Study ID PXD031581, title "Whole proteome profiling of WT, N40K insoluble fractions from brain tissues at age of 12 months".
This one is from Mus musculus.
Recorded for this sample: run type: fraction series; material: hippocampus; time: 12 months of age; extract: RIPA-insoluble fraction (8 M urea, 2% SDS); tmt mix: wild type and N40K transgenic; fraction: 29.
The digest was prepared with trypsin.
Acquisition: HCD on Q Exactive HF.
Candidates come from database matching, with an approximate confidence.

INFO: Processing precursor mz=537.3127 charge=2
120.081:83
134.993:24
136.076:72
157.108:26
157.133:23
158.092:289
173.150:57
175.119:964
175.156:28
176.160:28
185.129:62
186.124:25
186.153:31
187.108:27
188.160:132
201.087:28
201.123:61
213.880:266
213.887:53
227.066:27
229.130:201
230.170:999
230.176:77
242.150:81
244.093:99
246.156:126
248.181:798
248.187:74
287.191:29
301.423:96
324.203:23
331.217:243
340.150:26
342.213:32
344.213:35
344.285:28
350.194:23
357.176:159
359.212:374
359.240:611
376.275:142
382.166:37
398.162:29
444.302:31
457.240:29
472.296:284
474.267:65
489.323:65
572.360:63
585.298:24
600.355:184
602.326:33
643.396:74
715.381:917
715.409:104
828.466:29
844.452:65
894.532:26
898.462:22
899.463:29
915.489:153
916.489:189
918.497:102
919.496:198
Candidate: [TMT6plex]-ELQDIAR (confident, 99%)
Elemental formula: C43[13C]4H81N12[15N]O15
Theoretical neutral mass: 1072.6080 Da
Error: +2.7 ppm
Share of listed intensity explained: 65%
Bond coverage: 6 of 6
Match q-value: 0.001
From protein: Ubiquitin-conjugating enzyme E2Q-like protein 1 (Ube2ql1, A0PJN4)
Organism: Mus musculus
Precursor neutral mass: 1072.611 Da
Residues the ladder does not order: none
Annotated peaks:
m/z 157.108: y(1)-H2O
m/z 157.133: int(IA-CO)
m/z 158.092: y(1)-NH3
m/z 175.119: y(1)
m/z 185.129: int(IA)
m/z 229.130: y(2)-NH3
m/z 230.170: cleaved tag
m/z 242.150: int(LQ)
m/z 244.093: int(QD)
m/z 246.156: y(2)
m/z 331.217: a(1)
m/z 342.213: y(3)-NH3
m/z 357.176: int(LQD)
m/z 359.212: b(1)
m/z 359.240: y(3)
m/z 444.302: a(2)
m/z 457.240: y(4)-NH3
m/z 472.296: b(2)
m/z 474.267: y(4)
m/z 572.360: a(3)
m/z 585.298: y(5)-NH3
m/z 600.355: b(3)
m/z 602.326: y(5)
m/z 715.381: b(4)
m/z 715.409: y(6)
m/z 828.466: b(5)